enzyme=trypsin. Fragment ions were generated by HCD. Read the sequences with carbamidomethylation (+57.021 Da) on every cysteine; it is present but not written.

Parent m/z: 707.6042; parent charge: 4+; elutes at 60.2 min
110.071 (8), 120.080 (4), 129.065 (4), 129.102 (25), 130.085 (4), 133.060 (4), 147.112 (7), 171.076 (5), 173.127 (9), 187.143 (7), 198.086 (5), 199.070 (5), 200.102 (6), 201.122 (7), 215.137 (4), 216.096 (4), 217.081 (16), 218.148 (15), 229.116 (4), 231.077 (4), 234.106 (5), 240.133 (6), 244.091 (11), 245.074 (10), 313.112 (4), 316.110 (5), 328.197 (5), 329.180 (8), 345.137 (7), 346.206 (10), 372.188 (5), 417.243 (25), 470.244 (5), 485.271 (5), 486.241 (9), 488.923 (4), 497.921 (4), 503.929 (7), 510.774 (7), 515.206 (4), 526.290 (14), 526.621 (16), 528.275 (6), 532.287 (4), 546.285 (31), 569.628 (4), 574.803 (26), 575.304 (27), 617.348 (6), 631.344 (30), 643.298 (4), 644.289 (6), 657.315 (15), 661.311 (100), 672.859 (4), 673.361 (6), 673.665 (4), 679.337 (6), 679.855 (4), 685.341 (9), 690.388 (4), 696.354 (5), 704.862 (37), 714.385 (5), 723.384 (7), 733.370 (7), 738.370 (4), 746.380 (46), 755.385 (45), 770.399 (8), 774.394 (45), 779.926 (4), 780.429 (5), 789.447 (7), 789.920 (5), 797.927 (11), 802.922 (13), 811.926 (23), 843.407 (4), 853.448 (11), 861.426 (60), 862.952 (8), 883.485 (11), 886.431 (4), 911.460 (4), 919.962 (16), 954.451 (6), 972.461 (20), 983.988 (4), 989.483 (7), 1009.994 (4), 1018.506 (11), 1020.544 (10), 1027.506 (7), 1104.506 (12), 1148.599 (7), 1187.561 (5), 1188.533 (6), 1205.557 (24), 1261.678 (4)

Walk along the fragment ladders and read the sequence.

The precursor sits at m/z 707.6042 with charge 4+, so the neutral mass is 2826.388 Da.

y ions in order from the C-terminus, measured from water plus a proton (19.018):
y1 147.112: +128.094 = K
y2 218.148: +71.036 = A
y3 346.206: +128.058 = Q
y4 417.243: +71.037 = A
y5 546.285: +129.042 = E
y6 661.311: +115.026 = D
y7 774.394: +113.083 = L/I
y8 861.426: +87.032 = S
y9 989.483: +128.057 = Q
y10 1104.506: +115.023 = D
y11 1205.557: +101.051 = T
From the last y ion up to MH+: 1621.84 = a gap, not read here

Start at 1.007 (a proton) and follow the b series from the N-terminus:
b? 372.188: +371.181 = a gap, not read here
b? 485.271: +113.083 = L/I
b? 657.315: +172.044 = possibly D + G (order not shown)
b? 770.399: +113.084 = L/I
b? 883.485: +113.086 = L/I
b? 1020.544: +137.059 = H
b? 1148.599: +128.055 = Q
b? 1261.678: +113.079 = L/I

Given the precursor mass, the b ion at 1261.678 and the y ion at 1205.557 break bonds that are 361.17 apart: a gap, not read here

Reading, N- to C-terminus: [gap 371.181]L[gap 172.044]LLHQL[gap 361.17]TDQSLDEAQAK (unresolved stretches are given as masses). L stands for leucine or isoleucine, which have the same mass.

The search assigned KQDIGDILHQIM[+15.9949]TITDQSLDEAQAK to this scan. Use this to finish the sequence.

371.181 = KQD (calculated 371.180)
172.044 = GD (calculated 172.048)
361.17 = M[+15.9949]TI (calculated 361.167)
Peptide mass: 2826.407 Da (calculated).

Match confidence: near certain
Assigned peaks: immonium H (110.071), b2-H2O++ (120.080), y1-H2O (129.102), y1-NH3 (130.085), y1 (147.112), int(TI-CO) (187.143), int(QS-H2O) (198.086), int(TD-H2O) (199.070), int(AQ) (200.102), y2-NH3 (201.122), int(TI) (215.137), int(QS) (216.096), int(TD) (217.081), y2 (218.148), int(DI) (229.116), b2-NH3 (240.133), int(QD) (244.091), int(DE) (245.074), int(DEA) (316.110), y3-H2O (328.197), y3-NH3 (329.180), int(TDQ) (345.137), y3 (346.206), b3 (372.188), y4 (417.243), b12+++ (470.244), b4 (485.271), y9-H2O++ (486.241), b13+++ (503.929), b9++ (510.774), y5-H2O (528.275), y5 (546.285), b10++ (574.803), b15+++ (575.304), b11++ (631.344), y6-H2O (643.298), y6-NH3 (644.289), b6 (657.315), y6 (661.311), b18+++ (685.341), b12-NH3++ (696.354), b12++ (704.862), b13-H2O++ (746.380), b13++ (755.385), b7 (770.399), y7 (774.394), b14-H2O++ (802.922), b14++ (811.926), y8-H2O (843.407), b15-H2O++ (853.448), y8 (861.426), b8 (883.485), b16++ (919.962), y9-NH3 (972.461), b17++ (983.988), y9 (989.483), b18-H2O++ (1018.506), b9 (1020.544), b18++ (1027.506), y10 (1104.506), b10 (1148.599), y11-NH3 (1188.533), y11 (1205.557), b11 (1261.678)